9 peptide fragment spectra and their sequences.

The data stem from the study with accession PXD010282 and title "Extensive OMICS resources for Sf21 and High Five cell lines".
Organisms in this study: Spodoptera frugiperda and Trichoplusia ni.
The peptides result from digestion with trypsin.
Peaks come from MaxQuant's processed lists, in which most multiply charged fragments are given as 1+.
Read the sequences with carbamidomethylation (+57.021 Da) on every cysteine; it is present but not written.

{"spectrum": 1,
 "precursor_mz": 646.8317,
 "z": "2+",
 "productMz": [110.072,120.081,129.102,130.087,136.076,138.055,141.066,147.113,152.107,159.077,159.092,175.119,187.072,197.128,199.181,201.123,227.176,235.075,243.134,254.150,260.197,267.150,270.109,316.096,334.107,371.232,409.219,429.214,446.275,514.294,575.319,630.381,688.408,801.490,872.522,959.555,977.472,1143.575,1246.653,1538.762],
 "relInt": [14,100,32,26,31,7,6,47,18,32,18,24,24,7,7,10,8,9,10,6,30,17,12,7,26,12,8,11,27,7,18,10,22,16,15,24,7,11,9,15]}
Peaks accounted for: y1 +K 147.11; y2 +L 260.20; y3 +W 446.28; y4 +E 575.32; y5 +L 688.41; y6 +L 801.49; y7 +A 872.52; y8 +S 959.56; b2 +DA 187.07; b3 +M[Oxidation] 334.11; y1-H2O 129.10; y1-NH3 130.09; b3-CH4SO 270.11; b3-H2O 316.10; a2 159.08; int LL-CO 199.18; int LL 227.18; int M[Oxidation]S 235.08; int LE 243.13; int LEW 429.21; immonium W 159.09
First choice: DAM[Oxidation]SALLEWLK
Probability: 0.99
Lower-ranked matches: -
Precursor error: +0.5 ppm
Observed mass: 1291.649 Da

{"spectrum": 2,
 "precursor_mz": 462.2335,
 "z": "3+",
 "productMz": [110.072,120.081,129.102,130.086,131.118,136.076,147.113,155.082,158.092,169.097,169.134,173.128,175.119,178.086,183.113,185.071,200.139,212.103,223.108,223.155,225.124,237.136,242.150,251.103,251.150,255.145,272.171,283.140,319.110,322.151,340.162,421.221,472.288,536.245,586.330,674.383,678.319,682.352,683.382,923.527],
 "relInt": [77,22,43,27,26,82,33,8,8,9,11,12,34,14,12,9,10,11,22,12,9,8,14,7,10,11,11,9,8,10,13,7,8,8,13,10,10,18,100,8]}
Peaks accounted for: y1 +K 147.11; y6 682.35; b2 +YS 251.10; y1-H2O 129.10; y1-NH3 130.09; a2 223.11; int PGQ 283.14; int PSH 322.15; int PGQG 340.16; int PSHV 421.22; int PSHVD 536.25; immonium H 110.07; immonium Y 136.08
First choice: YSPGQGIPSHVDK
Probability: 0.90
Lower-ranked matches: -
Precursor error: +0.3 ppm
Observed mass: 1383.679 Da

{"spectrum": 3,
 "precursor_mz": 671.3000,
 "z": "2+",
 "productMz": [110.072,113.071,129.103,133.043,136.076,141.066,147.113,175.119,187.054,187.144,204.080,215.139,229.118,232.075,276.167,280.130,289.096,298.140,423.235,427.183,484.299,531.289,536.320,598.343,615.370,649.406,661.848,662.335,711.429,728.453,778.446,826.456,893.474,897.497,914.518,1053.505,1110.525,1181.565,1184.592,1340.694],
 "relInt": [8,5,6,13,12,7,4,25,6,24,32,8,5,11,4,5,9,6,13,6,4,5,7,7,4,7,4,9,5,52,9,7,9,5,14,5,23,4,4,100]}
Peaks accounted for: y1 +R 175.12; y2 +T 276.17; y3 +F 423.24; y4 +I 536.32; y5 +L 649.41; y6 +E 778.45; y7 +D 893.47; y8 +C 1053.51; y9 +G 1110.53; y10 +A 1181.57; b2 +CA 232.08; b3 +G 289.10; a1 133.04; a2 204.08
First choice: CAGCDELIFTR
Probability: 0.90
Lower-ranked matches: -
Precursor error: +0.1 ppm
Observed mass: 1340.585 Da

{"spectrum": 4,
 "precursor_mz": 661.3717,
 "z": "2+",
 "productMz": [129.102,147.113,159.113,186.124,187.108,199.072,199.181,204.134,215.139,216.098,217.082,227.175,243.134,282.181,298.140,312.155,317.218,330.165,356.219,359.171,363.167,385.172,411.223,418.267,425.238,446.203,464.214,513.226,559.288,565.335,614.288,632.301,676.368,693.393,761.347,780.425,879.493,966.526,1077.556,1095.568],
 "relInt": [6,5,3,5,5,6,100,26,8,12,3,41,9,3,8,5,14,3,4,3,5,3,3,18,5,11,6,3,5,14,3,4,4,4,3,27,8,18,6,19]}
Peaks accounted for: y1 +K 147.11; y2 +G 204.13; y3 +I 317.22; y4 +T 418.27; y5 +F 565.34; y6 +Q 693.39; y7 +S 780.43; y8 +V 879.49; y9 +S 966.53; y10 +E 1095.57; b2 +LL 227.18; b3 +E 356.22; y1-H2O 129.10; y2-H2O 186.12; y2-NH3 187.11; y6-NH3 676.37; y10-H2O 1077.56; b4-H2O 425.24; a2 199.18; int ES-H2O 199.07; int TI 215.14; int SQ 216.10; int ES 217.08; int LE 243.13; int LES-H2O 312.16; int LES 330.17; int SQF 363.17; int SQFT 464.21
First choice: LLESVSQFTIGK
Probability: 0.99
Lower-ranked matches: -
Precursor error: -0.1 ppm
Observed mass: 1320.729 Da

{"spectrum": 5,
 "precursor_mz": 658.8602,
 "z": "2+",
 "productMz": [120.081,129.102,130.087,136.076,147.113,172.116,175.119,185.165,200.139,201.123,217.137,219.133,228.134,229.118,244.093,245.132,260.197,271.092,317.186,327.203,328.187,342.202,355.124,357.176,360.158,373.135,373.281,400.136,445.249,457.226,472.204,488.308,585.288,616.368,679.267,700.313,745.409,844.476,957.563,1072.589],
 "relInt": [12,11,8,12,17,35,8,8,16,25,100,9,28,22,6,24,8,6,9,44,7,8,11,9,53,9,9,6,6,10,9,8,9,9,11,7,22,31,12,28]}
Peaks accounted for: y1 +K 147.11; y2 +L 260.20; y3 +L 373.28; y4 +D 488.31; y5 +Q 616.37; y6 +E 745.41; y7 +V 844.48; y8 +I 957.56; y9 +D 1072.59; b2 +ML 245.13; b3 +D 360.16; y1-H2O 129.10; y1-NH3 130.09; a2 217.14; int LD-CO 201.12; int LD 229.12; int QD 244.09; int DIV 328.19; int LDI 342.20; int EQD-H2O 355.12; int VEQ 357.18; int EQD 373.14; int DIVE 457.23; int VEQD 472.20
First choice: MLDIVEQDLLK
Probability: 0.99
Lower-ranked matches: -
Precursor error: +0.1 ppm
Observed mass: 1315.706 Da

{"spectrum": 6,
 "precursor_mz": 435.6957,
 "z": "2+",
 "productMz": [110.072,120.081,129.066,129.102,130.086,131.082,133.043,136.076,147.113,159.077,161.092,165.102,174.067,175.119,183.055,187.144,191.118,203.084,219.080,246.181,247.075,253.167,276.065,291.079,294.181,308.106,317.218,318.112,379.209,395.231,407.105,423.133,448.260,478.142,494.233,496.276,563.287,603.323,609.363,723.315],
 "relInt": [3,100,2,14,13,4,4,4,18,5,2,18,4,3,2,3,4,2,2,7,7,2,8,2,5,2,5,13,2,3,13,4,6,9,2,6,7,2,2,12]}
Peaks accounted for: y1 +K 147.11; y2 +V 246.18; y3 +A 317.22; y4 +M 448.26; y5 +D 563.29; y6 +C 723.32; b2 +FC 308.11; b3 +D 423.13; y1-H2O 129.10; y1-NH3 130.09; int MA 203.08; int DM-CO 219.08; int DM 247.08; int CD 276.07; int DMA 318.11; int CDM 407.11; int CDMA 478.14; immonium F 120.08; immonium C(cam) 133.04
First choice: FCDMAVK
Probability: 0.99
Lower-ranked matches: -
Precursor error: -0.8 ppm
Observed mass: 869.377 Da

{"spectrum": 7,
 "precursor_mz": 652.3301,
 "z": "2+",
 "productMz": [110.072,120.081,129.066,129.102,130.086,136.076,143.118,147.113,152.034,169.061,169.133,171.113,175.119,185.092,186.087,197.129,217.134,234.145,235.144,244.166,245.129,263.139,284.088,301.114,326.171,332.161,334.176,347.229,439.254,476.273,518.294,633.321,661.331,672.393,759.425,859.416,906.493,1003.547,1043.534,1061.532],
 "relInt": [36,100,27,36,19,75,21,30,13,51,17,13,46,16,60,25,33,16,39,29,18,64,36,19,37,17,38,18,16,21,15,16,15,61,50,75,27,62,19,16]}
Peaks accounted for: y1 +K 147.11; y2 +S 234.15; y3 +L 347.23; y4 +E 476.27; y6 +PV 672.39; y7 +S 759.43; y8 +F 906.49; y9 +P 1003.55; b2 +GQ 186.09; b3 +D 301.11; y1-H2O 129.10; y1-NH3 130.09; b2-NH3 169.06; b3-NH3 284.09; int PV-CO 169.13; int SP 185.09; int PV 197.13; int PF-CO 217.13; int PF 245.13; int PVE 326.17; int PFS 332.16; int PVEL 439.25; immonium F 120.08
First choice: GQDPFSPVELSK
Probability: 0.99
Lower-ranked matches: -
Precursor error: +0.1 ppm
Observed mass: 1302.646 Da

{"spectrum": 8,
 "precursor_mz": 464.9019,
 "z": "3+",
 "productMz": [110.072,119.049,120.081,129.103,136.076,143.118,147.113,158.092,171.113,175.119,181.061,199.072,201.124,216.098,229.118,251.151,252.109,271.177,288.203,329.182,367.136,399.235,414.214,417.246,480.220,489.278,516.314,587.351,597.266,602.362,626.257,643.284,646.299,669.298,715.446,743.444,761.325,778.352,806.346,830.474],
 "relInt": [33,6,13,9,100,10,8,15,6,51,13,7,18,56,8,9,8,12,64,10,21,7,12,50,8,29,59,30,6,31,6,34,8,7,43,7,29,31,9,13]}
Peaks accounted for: y1 +R 175.12; y2 +L 288.20; y3 +E 417.25; y4 +V 516.31; y5 +A 587.35; b3 +YLH 414.21; b5 +ND 643.28; b6 +Y 806.35; y1-NH3 158.09; y2-NH3 271.18; y3-H2O 399.24; b5-NH3 626.26; b8-NH3²⁺ 480.22; a6 778.35; int AV-CO 143.12; int AV 171.11; int VE-CO 201.12; int VE 229.12; int LH 251.15; int HN 252.11; int HND 367.14; immonium H 110.07; immonium Y 136.08
First choice: YLHNDYAVELR
Probability: 0.99
Lower-ranked matches: -
Precursor error: +0.4 ppm
Observed mass: 1391.684 Da

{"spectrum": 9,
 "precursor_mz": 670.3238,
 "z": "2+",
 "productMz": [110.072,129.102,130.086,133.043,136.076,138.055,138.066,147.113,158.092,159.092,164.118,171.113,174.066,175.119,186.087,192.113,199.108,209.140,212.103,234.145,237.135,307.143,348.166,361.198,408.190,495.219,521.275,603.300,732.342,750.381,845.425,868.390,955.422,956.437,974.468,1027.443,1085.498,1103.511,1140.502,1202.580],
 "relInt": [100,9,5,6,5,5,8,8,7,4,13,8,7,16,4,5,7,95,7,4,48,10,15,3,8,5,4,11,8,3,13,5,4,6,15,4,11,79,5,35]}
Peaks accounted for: y1 +R 175.12; y2 +W 361.20; y4 +NQ 603.30; y5 +E 732.34; y6 +L 845.43; y7 +E 974.47; y8 +E 1103.51; y9 +V 1202.58; b2 +HV 237.14; b4 +EE 495.22; y1-NH3 158.09; y8-H2O 1085.50; b3-H2O 348.17; a2 209.14; immonium H 110.07; immonium W 159.09
First choice: HVEELENQWR
Probability: 0.99
Lower-ranked matches: -
Precursor error: +1.0 ppm
Observed mass: 1338.633 Da